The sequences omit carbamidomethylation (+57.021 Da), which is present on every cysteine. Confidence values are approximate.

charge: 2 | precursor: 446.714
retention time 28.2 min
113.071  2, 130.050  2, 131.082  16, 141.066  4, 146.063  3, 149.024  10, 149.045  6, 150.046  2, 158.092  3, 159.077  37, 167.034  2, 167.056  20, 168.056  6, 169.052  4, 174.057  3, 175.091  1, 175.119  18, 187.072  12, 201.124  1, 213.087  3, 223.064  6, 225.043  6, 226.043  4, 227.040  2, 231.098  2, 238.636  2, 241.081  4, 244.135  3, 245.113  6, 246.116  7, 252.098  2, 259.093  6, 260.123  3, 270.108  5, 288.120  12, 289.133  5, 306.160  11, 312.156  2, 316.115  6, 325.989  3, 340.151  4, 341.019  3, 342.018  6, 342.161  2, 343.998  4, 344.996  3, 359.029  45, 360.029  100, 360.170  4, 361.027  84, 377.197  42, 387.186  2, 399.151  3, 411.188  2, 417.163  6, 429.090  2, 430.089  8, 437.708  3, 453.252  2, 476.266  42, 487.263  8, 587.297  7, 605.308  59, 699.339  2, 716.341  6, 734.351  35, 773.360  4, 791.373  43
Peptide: TGEEVAMR (99%)
Explained intensity: 51% | Protein match: Prelamin-A/C (LMNA, P02545) | Location: 534-541 | Protein's organism: Homo sapiens | Residues the ladder does not order: none
Marked peaks: 131.08 -> a2; 141.07 -> b2-H2O; 158.09 -> y1-NH3; 159.08 -> b2; 175.12 -> y1; 187.07 -> int GE; 231.10 -> int EE-CO; 238.64 -> y4++; 241.08 -> int EE-H2O; 259.09 -> int EE; 260.12 -> a3; 270.11 -> b3-H2O; 288.12 -> b3; 289.13 -> y2-NH3; 306.16 -> y2; 316.12 -> int GEE; 360.17 -> y3-NH3; 377.20 -> y3; 387.19 -> y7-H2O++; 399.15 -> b4-H2O; 417.16 -> b4; 437.71 -> precursor-H2O++; 476.27 -> y4; 587.30 -> y5-H2O; 605.31 -> y5; 716.34 -> y6-H2O; 734.35 -> y6; 773.36 -> y7-H2O; 791.37 -> y7

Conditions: Sampled organism(s): Homo sapiens. Ions fragmented via HCD.